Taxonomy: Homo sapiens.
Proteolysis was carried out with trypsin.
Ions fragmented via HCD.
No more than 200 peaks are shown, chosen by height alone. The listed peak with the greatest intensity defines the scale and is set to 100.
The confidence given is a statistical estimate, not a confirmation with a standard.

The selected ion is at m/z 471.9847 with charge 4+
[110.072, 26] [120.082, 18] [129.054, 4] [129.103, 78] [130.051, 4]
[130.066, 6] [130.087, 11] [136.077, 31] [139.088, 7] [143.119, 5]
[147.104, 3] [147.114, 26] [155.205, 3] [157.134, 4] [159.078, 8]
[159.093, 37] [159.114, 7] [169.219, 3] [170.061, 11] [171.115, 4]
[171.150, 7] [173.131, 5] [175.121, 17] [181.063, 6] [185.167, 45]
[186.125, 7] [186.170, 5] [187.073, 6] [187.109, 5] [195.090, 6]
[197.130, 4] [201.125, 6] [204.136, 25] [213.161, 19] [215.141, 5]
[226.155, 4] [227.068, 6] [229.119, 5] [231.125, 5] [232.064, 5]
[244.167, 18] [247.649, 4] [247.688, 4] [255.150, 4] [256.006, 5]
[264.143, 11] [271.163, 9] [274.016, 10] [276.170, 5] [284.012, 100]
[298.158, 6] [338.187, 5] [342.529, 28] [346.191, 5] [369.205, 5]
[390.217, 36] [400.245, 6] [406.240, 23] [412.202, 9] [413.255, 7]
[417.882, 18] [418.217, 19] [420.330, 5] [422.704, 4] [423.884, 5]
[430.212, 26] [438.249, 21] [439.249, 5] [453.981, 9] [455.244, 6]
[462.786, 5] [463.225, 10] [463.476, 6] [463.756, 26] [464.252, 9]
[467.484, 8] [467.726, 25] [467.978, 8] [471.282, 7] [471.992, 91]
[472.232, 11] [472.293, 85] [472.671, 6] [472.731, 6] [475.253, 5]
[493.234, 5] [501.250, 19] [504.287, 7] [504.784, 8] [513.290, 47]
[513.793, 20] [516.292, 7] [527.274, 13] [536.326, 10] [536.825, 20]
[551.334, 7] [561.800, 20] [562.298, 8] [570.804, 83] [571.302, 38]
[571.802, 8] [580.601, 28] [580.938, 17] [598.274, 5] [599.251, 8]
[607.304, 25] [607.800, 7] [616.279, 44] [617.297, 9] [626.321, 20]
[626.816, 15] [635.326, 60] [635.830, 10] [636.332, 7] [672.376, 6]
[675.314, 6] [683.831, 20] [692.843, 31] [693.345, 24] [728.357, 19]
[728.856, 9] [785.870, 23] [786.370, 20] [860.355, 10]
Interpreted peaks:
y1: 147.11
y2: 204.14
y3: 390.22
y4: 527.27
y4²⁺: 264.14
y6²⁺: 406.24
y6³⁺: 271.16
y7²⁺: 463.76
y8²⁺: 513.29
y8³⁺: 342.53
y9²⁺: 570.80
y10²⁺: 635.33
y10³⁺: 423.88
y11²⁺: 692.84
y12²⁺: 728.36
y13²⁺: 785.87
b3: 430.21
b4: 501.25
b5: 616.28
b7: 860.36
y1-H2O: 129.10
y1-NH3: 130.09
y2-H2O: 186.13
y2-NH3: 187.11
y7-NH3²⁺: 455.24
y8-H2O²⁺: 504.29
y9-H2O²⁺: 561.80
y10-H2O²⁺: 626.32
y11-H2O²⁺: 683.83
b2-NH3: 298.16
b3-H2O: 412.20
b5-NH3: 599.25
prec-H2O⁴⁺: 467.48
prec-NH3⁴⁺: 467.73
internal DA-CO: 159.08
internal DA: 187.07
immonium H: 110.07
immonium W: 159.09
prec-NH3⁴⁺ M+1: 467.98
y8-H2O²⁺ M+1: 504.78
y8²⁺ M+1: 513.79
y9-H2O²⁺ M+1: 562.30
y9²⁺ M+1: 571.30
y9²⁺ M+2: 571.80
y10²⁺ M+1: 635.83
y10²⁺ M+2: 636.33
y11²⁺ M+1: 693.35
y12²⁺ M+1: 728.86
y13²⁺ M+1: 786.37
Candidate peptides:
1) KWDADEDVDRKHWGK (0.99)
Mods: none
Theoretical neutral mass: 1883.8915 Da
Mass error: +9.7 ppm
Share of listed intensity explained: 53%
Backbone bonds with an ion: 12 of 14
Observed mass: 1883.910 Da
Order taken from the database: K1-W2, R10-K11